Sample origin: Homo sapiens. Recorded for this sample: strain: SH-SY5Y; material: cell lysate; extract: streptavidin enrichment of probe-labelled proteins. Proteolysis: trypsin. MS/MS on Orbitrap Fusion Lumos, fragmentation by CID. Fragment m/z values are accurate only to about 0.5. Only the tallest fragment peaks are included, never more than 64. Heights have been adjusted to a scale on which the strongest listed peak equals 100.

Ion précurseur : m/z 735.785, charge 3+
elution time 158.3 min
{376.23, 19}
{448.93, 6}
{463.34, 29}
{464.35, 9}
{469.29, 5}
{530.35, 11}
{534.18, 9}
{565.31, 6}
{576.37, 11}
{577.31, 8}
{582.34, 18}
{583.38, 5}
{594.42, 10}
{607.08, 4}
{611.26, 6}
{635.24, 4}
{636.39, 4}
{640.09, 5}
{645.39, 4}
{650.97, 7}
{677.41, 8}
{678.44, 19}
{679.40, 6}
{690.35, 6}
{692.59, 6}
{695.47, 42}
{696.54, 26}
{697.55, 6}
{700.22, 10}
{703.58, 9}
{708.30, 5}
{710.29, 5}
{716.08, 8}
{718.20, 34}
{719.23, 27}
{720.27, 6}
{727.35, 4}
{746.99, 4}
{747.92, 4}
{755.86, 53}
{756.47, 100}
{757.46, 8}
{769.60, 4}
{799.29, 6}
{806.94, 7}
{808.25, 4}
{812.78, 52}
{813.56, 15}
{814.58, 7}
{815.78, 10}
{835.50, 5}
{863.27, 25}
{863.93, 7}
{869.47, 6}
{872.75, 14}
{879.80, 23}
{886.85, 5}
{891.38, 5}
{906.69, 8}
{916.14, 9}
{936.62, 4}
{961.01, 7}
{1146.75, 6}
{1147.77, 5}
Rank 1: LNQLLLPLLQGPDITLSK(tmt)
Match probability: 99%
Modifications: a TMT 6/10/11-plex tag on K18
Elemental formula: C99[13C]4H178N23[15N]O28
Matched intensity: 42%
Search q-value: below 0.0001
Protein: Anaphase-promoting complex subunit 5 (ANAPC5, Q9UJX4)
Residues: 60-77
Organism: Homo sapiens
Precursor neutral mass: 2204.333 Da
Order not fixed by the main ion series: L1-L4, P7-L9, G11-I14
Peak labels: 376.23 y1; 463.34 y2; 464.35 y2 13C; 469.29 b4; 530.35 y8++; 576.37 y3; 582.34 b5; 583.38 b5 13C; 594.42 y9++; 677.41 y4; 678.44 b6-NH3; 679.40 b6-NH3 13C; 695.47 b6; 755.86 y12++; 812.78 y13++; 815.78 b15++; 863.27 b16-H2O++; 1146.75 b10; 1147.77 b10 13C